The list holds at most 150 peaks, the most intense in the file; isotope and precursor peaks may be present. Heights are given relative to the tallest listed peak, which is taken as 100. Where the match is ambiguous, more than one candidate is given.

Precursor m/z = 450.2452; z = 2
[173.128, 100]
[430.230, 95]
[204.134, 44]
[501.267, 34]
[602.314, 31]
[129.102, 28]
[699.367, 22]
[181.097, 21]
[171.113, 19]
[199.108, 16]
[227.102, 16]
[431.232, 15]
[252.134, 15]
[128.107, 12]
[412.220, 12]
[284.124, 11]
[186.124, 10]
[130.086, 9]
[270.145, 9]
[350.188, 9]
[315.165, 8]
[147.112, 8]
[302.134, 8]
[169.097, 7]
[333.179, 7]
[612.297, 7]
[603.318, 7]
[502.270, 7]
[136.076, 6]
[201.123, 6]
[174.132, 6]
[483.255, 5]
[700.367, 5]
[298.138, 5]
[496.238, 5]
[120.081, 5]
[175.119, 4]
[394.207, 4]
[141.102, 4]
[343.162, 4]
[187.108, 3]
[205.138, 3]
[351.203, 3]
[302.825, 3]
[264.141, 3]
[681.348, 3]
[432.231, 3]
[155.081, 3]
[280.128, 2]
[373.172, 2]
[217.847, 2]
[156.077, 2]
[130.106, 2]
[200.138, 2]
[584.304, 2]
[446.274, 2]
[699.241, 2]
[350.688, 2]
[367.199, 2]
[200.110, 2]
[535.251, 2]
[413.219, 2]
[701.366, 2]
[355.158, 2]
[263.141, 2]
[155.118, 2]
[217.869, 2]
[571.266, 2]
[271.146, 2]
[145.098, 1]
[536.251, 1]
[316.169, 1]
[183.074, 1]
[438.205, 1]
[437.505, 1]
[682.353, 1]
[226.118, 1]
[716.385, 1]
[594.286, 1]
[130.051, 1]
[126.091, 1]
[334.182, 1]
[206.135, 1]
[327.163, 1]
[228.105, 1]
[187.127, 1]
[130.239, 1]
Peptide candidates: {"SIPTAPEGK": 0.99}
Mods: none
Chemical formula: C39H66N10O14
Bonds covered: 7 of 8
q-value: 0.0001
From protein: Galactose oxidase (ALT_3262, A0AAN4PGI6)
Protein positions: 200-208
Specificity: one end was not made by the enzyme
Stretches of unproven order: S1-I2
Assigned peaks: [(147.112, "y1 +K"), (204.134, "y2 +G"), (333.179, "y3 +E"), (430.230, "y4 +P"), (501.267, "y5 +A"), (602.314, "y6 +T"), (699.367, "y7 +P"), (350.188, "y7^2"), (201.123, "b2 +SI"), (129.102, "y1-H2O"), (130.086, "y1-NH3"), (186.124, "y2-H2O"), (187.108, "y2-NH3"), (315.165, "y3-H2O"), (412.220, "y4-H2O"), (483.255, "y5-H2O"), (584.304, "y6-H2O"), (173.128, "a2"), (141.102, "int(AP-CO)"), (169.097, "int(AP)"), (171.113, "int(PT-CO)"), (181.097, "int(PT-H2O)"), (199.108, "int(PT)"), (227.102, "int(PE)"), (252.134, "int(PTA-H2O)"), (270.145, "int(PTA)"), (280.128, "int(APE-H2O)"), (284.124, "int(PEG)"), (298.138, "int(APE)"), (355.158, "int(APEG)"), (367.199, "int(PTAP)"), (496.238, "int(PTAPE)"), (130.106, "y1-H2O iso1"), (174.132, "a2 iso1"), (187.127, "y2-H2O iso1"), (200.110, "int(PT) iso1"), (205.138, "y2 iso1"), (228.105, "int(PE) iso1"), (271.146, "int(PTA) iso1"), (316.169, "y3-H2O iso1"), (334.182, "y3 iso1"), (350.688, "y7^2 iso1"), (413.219, "y4-H2O iso1"), (431.232, "y4 iso1"), (432.231, "y4 iso2"), (502.270, "y5 iso1"), (603.318, "y6 iso1"), (700.367, "y7 iso1"), (701.366, "y7 iso2")]

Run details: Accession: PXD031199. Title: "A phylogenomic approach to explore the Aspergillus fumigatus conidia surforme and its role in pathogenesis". Trypsin shaving of the conidial surface of four Aspergillus species (A. fumigatus, A. fischeri, A. oerlinghausenensis, A. lentulus) in resting and swollen (4 h germinated) conidia. The aim is to find surface proteins unique to A. fumigatus. Three biological replicates per species. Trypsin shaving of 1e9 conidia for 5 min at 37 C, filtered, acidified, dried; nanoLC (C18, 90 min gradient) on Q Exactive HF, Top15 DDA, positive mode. Experimental condition: material: conidial surface peptides (trypsin shaving); medium: potato dextrose agar. Proteins were digested with trypsin. Tandem mass spectra were obtained on Q Exactive HF.